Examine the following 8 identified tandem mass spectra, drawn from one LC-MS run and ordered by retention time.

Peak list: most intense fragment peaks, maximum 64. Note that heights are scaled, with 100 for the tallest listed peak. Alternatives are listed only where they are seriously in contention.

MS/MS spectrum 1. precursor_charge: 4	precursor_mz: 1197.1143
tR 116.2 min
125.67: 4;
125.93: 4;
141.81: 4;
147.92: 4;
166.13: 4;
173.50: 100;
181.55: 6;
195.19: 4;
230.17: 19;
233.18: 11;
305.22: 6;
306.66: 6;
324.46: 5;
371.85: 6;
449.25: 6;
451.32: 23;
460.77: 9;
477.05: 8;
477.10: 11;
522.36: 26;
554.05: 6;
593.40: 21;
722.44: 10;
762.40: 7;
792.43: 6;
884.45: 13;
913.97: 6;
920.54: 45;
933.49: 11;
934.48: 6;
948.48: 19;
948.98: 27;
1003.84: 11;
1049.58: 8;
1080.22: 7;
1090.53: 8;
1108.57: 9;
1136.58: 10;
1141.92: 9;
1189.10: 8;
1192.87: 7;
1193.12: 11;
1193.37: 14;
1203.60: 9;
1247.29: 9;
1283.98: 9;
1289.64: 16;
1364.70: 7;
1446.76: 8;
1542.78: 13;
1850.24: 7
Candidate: [+304.2071]-AGAEEEEEK[+304.2071]GEGAPGEEGK[+304.2071]PDVQSVGEQEPTEAAK[+304.2071], probability 0.90
Modifications: a TMTpro tag on the N-terminus, a TMTpro tag on K9, a TMTpro tag on K19 and a TMTpro tag on K35
Chemical formula: C178[13C]28H330N44[15N]8O76
Peak labels: [(305.22, "cleaved tag"), (451.32, "y1"), (460.77, "y6++"), (522.36, "y2"), (593.40, "y3"), (722.44, "y4"), (762.40, "b5"), (884.45, "b11++"), (920.54, "y6"), (948.48, "b13++"), (948.98, "b13++ isotope"), (1003.84, "b21+++"), (1049.58, "y7"), (1108.57, "b24+++"), (1192.87, "precursor-NH3++++"), (1193.12, "precursor-NH3++++ isotope"), (1193.37, "precursor-NH3++++ 2nd isotope")]

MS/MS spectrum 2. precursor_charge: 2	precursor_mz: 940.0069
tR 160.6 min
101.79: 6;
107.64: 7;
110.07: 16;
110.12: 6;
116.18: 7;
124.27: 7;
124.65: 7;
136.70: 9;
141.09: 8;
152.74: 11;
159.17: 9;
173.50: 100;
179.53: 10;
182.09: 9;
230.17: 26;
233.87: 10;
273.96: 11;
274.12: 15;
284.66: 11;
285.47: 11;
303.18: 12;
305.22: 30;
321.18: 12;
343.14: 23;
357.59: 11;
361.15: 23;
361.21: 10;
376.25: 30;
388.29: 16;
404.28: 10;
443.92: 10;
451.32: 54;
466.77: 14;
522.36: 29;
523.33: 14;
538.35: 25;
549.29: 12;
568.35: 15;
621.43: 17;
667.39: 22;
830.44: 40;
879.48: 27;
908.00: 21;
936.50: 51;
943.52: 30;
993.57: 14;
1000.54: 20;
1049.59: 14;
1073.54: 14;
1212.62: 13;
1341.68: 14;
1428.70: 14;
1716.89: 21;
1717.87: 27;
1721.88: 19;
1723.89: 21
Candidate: [+304.2071]-AFSGYLGPDESK[+304.2071], probability 0.99
Modifications: a TMTpro tag on the N-terminus and a TMTpro tag on K12
Chemical formula: C73[13C]14H133N15[15N]4O26
Peak labels: [(305.22, "cleaved tag"), (376.25, "b1"), (451.32, "y1"), (523.33, "b2"), (538.35, "y2"), (667.39, "y3"), (830.44, "b5"), (879.48, "y5"), (936.50, "y6"), (943.52, "b6"), (1000.54, "b7"), (1049.59, "y7"), (1212.62, "b9"), (1341.68, "b10"), (1428.70, "b11")]

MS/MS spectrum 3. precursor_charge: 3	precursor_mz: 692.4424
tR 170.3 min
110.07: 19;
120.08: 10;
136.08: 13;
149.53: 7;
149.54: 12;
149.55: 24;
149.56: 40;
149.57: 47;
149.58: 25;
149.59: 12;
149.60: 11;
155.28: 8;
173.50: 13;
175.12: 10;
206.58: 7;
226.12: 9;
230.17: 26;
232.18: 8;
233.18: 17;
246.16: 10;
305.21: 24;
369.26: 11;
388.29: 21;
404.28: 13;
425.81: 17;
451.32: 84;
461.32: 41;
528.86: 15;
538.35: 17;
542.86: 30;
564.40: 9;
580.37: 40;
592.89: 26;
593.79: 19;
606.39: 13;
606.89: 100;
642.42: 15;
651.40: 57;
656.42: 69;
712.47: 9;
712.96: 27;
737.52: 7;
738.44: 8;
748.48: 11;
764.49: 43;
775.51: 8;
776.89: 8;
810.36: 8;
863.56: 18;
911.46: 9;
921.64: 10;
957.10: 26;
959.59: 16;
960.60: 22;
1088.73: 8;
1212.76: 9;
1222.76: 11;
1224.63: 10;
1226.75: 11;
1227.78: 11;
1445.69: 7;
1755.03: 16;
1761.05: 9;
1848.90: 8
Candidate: [+304.2071]-K[+304.2071]LAYQVLAEK[+304.2071], probability 0.99
Modifications: a TMTpro tag on the N-terminus, a TMTpro tag on K1 and a TMTpro tag on K10
Chemical formula: C78[13C]21H166N16[15N]6O24
Peak labels: [(136.08, "Imm-Y"), (305.21, "cleaved tag"), (369.26, "b1++"), (425.81, "b2++"), (451.32, "y1"), (461.32, "b3++"), (542.86, "b4++"), (580.37, "y2"), (606.89, "b5++"), (651.40, "y3"), (656.42, "b6++"), (712.96, "b7++"), (737.52, "b1"), (748.48, "b8++"), (764.49, "y4"), (863.56, "y5"), (921.64, "b3"), (1212.76, "b5")]

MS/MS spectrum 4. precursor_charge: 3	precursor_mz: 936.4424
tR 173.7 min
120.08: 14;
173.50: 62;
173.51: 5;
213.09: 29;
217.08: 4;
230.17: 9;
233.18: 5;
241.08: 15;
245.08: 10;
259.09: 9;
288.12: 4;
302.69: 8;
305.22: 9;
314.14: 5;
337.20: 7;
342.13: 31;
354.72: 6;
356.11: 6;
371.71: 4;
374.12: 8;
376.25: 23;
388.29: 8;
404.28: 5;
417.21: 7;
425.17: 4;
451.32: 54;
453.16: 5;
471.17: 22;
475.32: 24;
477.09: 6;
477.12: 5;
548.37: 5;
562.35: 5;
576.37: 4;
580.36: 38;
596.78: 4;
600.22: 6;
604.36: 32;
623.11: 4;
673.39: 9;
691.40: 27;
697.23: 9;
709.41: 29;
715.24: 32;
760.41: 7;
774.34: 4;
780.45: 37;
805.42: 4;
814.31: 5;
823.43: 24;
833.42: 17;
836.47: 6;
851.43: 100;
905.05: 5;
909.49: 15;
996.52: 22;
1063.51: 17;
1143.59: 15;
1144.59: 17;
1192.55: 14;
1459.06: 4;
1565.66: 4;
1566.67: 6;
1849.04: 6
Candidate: [+304.2071]-AVESC[+57.0215]PDEEEDVFSEAEEK[+304.2071], probability 0.99
Modifications: a TMTpro tag on the N-terminus, carbamidomethylation on C5 and a TMTpro tag on K19
Chemical formula: C106[13C]14H185N23[15N]4O47S
Peak labels: [(120.08, "Imm-F"), (213.09, "int(PD)"), (217.08, "int(ES)"), (241.08, "int(EE-H2O)"), (245.08, "int(DE)"), (259.09, "int(EE)"), (288.12, "int(SEA)"), (305.22, "cleaved tag"), (342.13, "int(PDE)"), (356.11, "int(DEE-H2O)"), (374.12, "int(DEE)"), (376.25, "b1"), (451.32, "y1"), (471.17, "int(PDEE)"), (475.32, "b2"), (562.35, "y2-H2O"), (576.37, "a3"), (580.36, "y2"), (600.22, "int(PDEEE)"), (604.36, "b3"), (673.39, "b4-H2O"), (691.40, "b4"), (709.41, "y3"), (715.24, "int(PDEEED)"), (780.45, "y4"), (823.43, "a5"), (833.42, "b5-H2O"), (851.43, "b5"), (909.49, "y5"), (996.52, "y6"), (1063.51, "b7"), (1143.59, "y7"), (1144.59, "y7 isotope"), (1192.55, "b8"), (1565.66, "b11"), (1566.67, "b11 isotope")]

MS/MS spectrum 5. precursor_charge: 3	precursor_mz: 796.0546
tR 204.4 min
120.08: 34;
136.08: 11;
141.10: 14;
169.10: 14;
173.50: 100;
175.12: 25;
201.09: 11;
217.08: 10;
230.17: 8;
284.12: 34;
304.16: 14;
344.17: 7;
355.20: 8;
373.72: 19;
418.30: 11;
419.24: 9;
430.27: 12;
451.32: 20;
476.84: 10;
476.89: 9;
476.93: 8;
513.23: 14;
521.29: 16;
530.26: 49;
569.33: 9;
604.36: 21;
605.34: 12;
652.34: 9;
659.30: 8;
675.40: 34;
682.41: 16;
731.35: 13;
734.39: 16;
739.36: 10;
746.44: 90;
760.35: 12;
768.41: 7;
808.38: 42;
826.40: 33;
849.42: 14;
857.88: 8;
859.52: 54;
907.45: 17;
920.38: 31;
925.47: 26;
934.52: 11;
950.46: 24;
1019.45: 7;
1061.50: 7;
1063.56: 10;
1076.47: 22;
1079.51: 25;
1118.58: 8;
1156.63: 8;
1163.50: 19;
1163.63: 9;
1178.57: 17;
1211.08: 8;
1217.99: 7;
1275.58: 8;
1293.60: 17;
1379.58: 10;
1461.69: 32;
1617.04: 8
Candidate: [+304.2071]-ESMSSVPADVETDESVLMR, probability 0.99
Modifications: a TMTpro tag on the N-terminus
Chemical formula: C92[13C]7H165N23[15N]2O38S2
Peak labels: [(175.12, "y1"), (284.12, "int(PAD)"), (355.20, "int(SVPA)"), (419.24, "y3"), (521.29, "b2"), (605.34, "y5"), (652.34, "b3"), (731.35, "y13++"), (734.39, "y6"), (739.36, "b4"), (808.38, "b5-H2O"), (826.40, "b5"), (849.42, "y7"), (907.45, "b6-H2O"), (925.47, "b6"), (950.46, "y8"), (1061.50, "y9-H2O"), (1079.51, "y9"), (1178.57, "y10"), (1275.58, "y11-H2O"), (1293.60, "y11"), (1461.69, "y13")]
Apparently also in the isolation window: [+304.2071]-LGEAALFSESGVC[+57.0215]TEPEER [z=3] - y2 304.16, y4 530.26, b3 604.36, y5 659.30, b4 675.40, b5 746.44, y6 760.35, b6 859.52, y7 920.38, y8 1019.45, y9 1076.47, y10 1163.50, y12 1379.58

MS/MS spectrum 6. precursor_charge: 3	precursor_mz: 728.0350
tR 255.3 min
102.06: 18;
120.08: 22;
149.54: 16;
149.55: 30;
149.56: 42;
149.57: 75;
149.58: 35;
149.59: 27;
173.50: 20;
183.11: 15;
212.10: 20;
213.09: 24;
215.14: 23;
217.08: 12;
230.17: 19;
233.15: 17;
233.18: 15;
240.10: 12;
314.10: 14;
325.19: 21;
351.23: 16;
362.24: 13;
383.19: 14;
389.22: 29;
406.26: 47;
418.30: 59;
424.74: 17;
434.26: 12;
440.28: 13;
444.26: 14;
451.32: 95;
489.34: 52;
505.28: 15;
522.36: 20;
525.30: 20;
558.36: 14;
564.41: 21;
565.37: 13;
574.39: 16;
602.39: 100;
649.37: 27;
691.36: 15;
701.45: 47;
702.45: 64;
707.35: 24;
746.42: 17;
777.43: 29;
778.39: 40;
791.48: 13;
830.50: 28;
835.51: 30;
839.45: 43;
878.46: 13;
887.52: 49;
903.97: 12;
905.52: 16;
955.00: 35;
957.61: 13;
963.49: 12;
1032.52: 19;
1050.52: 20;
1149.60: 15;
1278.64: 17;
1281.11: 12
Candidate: [+304.2071]-LAC[+57.0215]QADSVEQVDDTILT, probability 0.99
Modifications: a TMTpro tag on the N-terminus and carbamidomethylation on C3
Chemical formula: C85[13C]7H153N21[15N]2O35S
Peak labels: [(102.06, "y1-H2O"), (215.14, "y2-H2O"), (233.15, "y2"), (418.30, "b1"), (489.34, "b2"), (649.37, "b3"), (777.43, "b4"), (963.49, "b6"), (1032.52, "b7-H2O"), (1050.52, "b7"), (1149.60, "b8"), (1278.64, "b9")]

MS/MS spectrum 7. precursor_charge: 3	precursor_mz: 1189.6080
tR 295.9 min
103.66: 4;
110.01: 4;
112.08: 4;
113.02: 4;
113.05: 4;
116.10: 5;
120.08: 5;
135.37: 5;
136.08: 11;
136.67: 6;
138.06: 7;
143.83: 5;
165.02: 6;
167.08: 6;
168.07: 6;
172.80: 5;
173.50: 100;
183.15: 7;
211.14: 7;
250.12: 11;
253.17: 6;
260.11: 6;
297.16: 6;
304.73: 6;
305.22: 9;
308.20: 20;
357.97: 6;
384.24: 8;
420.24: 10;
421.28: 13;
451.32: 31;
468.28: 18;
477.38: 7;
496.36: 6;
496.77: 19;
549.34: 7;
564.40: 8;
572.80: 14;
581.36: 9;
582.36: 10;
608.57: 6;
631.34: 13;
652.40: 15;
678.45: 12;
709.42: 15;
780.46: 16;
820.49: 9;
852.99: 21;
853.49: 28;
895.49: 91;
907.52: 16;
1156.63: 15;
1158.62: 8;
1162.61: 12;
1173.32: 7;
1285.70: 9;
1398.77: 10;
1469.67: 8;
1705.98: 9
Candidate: [+304.2071]-YLAGADPSTVEMC[+57.0215]YPPIIQSGGNYNLK[+304.2071], probability 0.90
Modifications: a TMTpro tag on the N-terminus, carbamidomethylation on C13 and a TMTpro tag on K27
Chemical formula: C147[13C]14H250N34[15N]4O48S2
Peak labels: [(136.08, "Imm-Y"), (305.22, "cleaved tag"), (308.20, "int(PPI)"), (421.28, "int(PPII)"), (451.32, "y1"), (468.28, "b1"), (549.34, "int(PPIIQ)"), (564.40, "y2"), (581.36, "b2"), (652.40, "b3"), (678.45, "y3"), (709.42, "b4"), (780.46, "b5"), (852.99, "y13++"), (853.49, "y13++ isotope"), (895.49, "b6"), (1156.63, "y8"), (1162.61, "b9-H2O")]

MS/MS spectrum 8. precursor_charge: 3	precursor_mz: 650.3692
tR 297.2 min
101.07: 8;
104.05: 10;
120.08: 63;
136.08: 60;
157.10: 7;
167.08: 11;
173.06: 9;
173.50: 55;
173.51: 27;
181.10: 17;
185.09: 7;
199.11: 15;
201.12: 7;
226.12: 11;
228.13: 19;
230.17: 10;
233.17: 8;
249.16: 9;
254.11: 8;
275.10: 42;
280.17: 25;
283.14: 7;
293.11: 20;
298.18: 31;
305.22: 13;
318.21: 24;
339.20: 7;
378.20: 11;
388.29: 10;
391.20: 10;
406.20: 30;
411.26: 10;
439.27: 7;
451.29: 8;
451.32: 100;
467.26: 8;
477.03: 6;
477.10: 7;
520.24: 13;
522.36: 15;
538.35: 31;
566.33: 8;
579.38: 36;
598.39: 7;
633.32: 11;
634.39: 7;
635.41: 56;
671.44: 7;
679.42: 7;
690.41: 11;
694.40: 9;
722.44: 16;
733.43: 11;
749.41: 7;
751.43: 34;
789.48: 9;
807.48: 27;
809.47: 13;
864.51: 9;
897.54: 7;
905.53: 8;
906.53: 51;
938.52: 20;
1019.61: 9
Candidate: [+42.0106]-SYINLPTVLPSSPSK[+304.2071], probability 0.99
Modifications: acetylation on the N-terminus and a TMTpro tag on K15
Chemical formula: C83[13C]7H146N18[15N]2O27
Peak labels: [(136.08, "Imm-Y"), (157.10, "int(PS-CO)"), (167.08, "int(PS-H2O)"), (181.10, "int(PT-H2O)"), (185.09, "int(PS)"), (199.11, "int(PT)"), (201.12, "int(TV)"), (228.13, "int(IN)"), (275.10, "b2-H2O"), (280.17, "int(PTV-H2O)"), (293.11, "b2"), (298.18, "int(PTV)"), (305.22, "cleaved tag"), (318.21, "y3++"), (378.20, "a3"), (391.20, "int(YIN)"), (406.20, "b3"), (411.26, "int(LPTV)"), (451.32, "y1"), (520.24, "b4"), (538.35, "y2"), (633.32, "b5"), (635.41, "y3"), (722.44, "y4"), (809.47, "y5"), (906.53, "y6"), (1019.61, "y7")]

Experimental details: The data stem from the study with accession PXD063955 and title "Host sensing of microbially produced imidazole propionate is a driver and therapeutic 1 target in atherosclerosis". The analysed material came from Mus musculus. Proteolytic enzyme: trypsin. MS2 spectra: HCD, acquired on Orbitrap Fusion.